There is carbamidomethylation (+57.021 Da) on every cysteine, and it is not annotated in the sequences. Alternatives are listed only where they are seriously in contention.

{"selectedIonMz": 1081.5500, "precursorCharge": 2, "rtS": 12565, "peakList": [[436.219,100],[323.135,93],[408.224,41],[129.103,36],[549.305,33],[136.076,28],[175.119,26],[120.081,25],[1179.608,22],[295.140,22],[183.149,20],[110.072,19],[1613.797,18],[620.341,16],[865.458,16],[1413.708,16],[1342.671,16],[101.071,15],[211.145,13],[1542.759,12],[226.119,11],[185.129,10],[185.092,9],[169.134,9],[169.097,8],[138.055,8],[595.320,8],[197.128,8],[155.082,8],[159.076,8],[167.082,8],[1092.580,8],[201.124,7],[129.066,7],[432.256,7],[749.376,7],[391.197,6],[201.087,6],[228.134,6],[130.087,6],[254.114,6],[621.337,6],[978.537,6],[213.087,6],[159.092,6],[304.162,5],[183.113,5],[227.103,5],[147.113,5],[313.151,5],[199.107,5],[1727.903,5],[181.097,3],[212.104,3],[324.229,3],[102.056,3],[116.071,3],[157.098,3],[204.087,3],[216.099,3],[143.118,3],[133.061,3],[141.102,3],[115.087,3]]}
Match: [-17.0265]-QNPLLAEAYSNLGNVYKER, 0.99
Modifications: cyclisation to pyroglutamate on the N-terminus
Elemental formula: C96H148N26O31
Monoisotopic mass: 2161.0804 Da
Precursor mass error: +2.3 ppm
Share of listed intensity explained: 68%
Protein: UDP-N-acetylglucosamine--peptide N-acetylglucosaminyltransferase 110 kDa subunit (OGT, O15294)
Protein's organism: Homo sapiens
Neutral mass: 2161.085 Da
Residues whose order the peaks leave open: Q1-P3, G13-V15
Ions assigned: 175.119 = y1, 304.162 = y2, 432.256 = y3, 595.320 = y4, 865.458 = y7, 978.537 = y8, 1092.580 = y9, 1179.608 = y10, 1342.671 = y11, 1413.708 = y12, 1542.759 = y13, 1613.797 = y14, 323.135 = b3, 436.219 = b4, 549.305 = b5, 620.341 = b6, 749.376 = b7, 295.140 = a3, 408.224 = a4, 183.149 = int. PL-CO, 185.129 = int. LA, 201.087 = int. AE, 211.145 = int. PL, 212.104 = int. NP, 228.134 = int. NL, 324.229 = int. PLL, 101.071 = imm Q, 102.056 = imm E, 136.076 = imm Y

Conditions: The sample originates from Homo sapiens. Sample conditions: material: peripheral blood mononuclear cells; treatment: inflammatory stimulation; extract: nuclear proteins; method: Q Exactive LC-MS/MS. The sample was digested using trypsin. Precursors were fragmented using HCD.